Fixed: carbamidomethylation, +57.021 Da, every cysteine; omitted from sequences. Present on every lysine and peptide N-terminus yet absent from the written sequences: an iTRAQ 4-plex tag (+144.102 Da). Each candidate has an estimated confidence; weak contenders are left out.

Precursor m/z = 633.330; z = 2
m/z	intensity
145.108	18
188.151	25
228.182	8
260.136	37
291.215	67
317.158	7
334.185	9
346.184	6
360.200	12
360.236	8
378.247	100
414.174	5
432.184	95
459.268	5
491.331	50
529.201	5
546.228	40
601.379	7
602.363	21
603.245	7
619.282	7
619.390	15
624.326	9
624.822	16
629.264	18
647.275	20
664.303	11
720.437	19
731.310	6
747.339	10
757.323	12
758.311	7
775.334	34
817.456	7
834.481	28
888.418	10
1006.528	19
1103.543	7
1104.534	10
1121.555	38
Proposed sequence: DGN[Deamidated]NTQLSK (almost certain, 99%)
PTMs: deamidation on N3
Share of listed intensity explained: 83%
Backbone bonds with an ion: 8 of 8
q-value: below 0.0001
Species: Mus musculus
Measured neutral mass: 1264.645 Da
Fragment assignments:
m/z 378.247: y2
m/z 432.184: b3
m/z 291.215: y1
m/z 491.331: y3
m/z 546.228: b4
m/z 260.136: b1
m/z 775.334: b6
m/z 834.481: y6
m/z 602.363: y4-17
m/z 647.275: b5
m/z 720.437: y5
m/z 1006.528: y8
m/z 145.108: intact tag
m/z 629.264: b5-18
m/z 624.822: prec-17^2
m/z 619.390: y4
m/z 757.323: b6-18
m/z 888.418: b7
m/z 747.339: a6
m/z 624.326: prec-18^2
m/z 360.236: y2-18
m/z 601.379: y4-18
m/z 758.311: b6-17
m/z 317.158: b2
m/z 817.456: y6-17
m/z 619.282: a5
m/z 414.174: b3-18
m/z 529.201: b4-17

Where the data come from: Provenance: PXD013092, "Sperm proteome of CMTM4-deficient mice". Species: Mus musculus. The sample: material: sperm; itraq mix: Cmtm4 knockout and wild type. The protease here was trypsin. Instrument = Q Exactive.